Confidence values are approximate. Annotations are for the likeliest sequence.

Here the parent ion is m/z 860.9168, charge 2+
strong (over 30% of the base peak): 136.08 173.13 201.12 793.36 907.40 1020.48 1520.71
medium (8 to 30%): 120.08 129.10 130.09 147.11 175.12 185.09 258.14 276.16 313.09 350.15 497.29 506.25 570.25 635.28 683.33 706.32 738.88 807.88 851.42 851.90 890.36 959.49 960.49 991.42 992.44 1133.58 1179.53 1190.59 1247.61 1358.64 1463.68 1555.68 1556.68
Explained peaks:
173.13  a2
1020.48  y9
907.40  y8
1520.71  y15
201.12  b2
793.36  y7
1247.61  y12
258.14  b3
506.25  y4
1190.59  y11
1358.64  y13-H2O
1133.58  y10
635.28  y5
129.10  y1-H2O
570.25  b7-H2O
147.11  y1
683.33  b8-H2O
1463.68  y14
276.16  y2
130.09  y1-NH3
851.90  precursor-H2O^2
Interpretation: SIGST(+27.99)GGLLNSAETEEK
Confidence in the match: uncertain, 50%
Alternative assignments: SIGS(+27.99)TGGLLNSAETEEK (uncertain, 40%)
The fragments leave the site open.
Precursor neutral mass: 1719.819 Da

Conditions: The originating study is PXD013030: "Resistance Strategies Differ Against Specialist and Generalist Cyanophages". Experimental condition: organism: Synechococcus; treatment: cyanophage infection. enzyme=trypsin. Fragmentation by HCD; spectra measured on Q Exactive.